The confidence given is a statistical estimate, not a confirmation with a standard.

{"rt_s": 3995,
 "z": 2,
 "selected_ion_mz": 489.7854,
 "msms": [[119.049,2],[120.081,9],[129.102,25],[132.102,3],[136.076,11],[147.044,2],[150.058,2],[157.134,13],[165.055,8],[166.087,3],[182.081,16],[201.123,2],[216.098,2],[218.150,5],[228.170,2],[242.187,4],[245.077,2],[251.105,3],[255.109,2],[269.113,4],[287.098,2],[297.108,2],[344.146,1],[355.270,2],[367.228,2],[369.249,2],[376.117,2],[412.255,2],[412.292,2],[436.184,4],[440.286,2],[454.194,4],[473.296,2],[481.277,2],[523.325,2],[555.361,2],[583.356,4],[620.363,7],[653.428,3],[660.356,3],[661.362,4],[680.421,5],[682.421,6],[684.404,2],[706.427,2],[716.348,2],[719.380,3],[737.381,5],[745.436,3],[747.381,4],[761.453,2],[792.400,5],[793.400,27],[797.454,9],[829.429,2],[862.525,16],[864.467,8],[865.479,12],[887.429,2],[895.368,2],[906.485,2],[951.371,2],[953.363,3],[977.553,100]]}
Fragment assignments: immonium Y = 136.076, y1 = 182.081, b2 = 242.187, y2-H2O = 251.105, y2 = 269.113, b3 = 355.270, b4 = 412.292, y4-H2O = 436.184, y4 = 454.194, precursor-NH3^2 = 481.277, b6 = 653.428, y7 = 737.381, y8 = 865.479
Ranked matches:
* IKLGIQGSY - 0.99
Mods: none
Molecular formula: C45H75N11O13
Error: +1.7 ppm
Explained intensity: 18%
Bond coverage: 8 of 8
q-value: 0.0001
Species: Homo sapiens
Measured neutral mass: 977.556 Da
Order taken from the database: none

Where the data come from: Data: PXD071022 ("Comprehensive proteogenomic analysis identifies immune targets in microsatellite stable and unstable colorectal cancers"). This one is from Homo sapiens. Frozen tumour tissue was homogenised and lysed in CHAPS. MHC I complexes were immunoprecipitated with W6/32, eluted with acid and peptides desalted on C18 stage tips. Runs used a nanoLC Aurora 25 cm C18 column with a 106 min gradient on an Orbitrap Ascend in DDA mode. Recorded for this sample: material: primary tumor tissue (colon); clinical group: colorectal adenocarcinoma; extract: HLA class I peptides (W6/32 immunoprecipitation). A protease was not used on the sample before the peptides were measured. Acquisition was done on Orbitrap Ascend.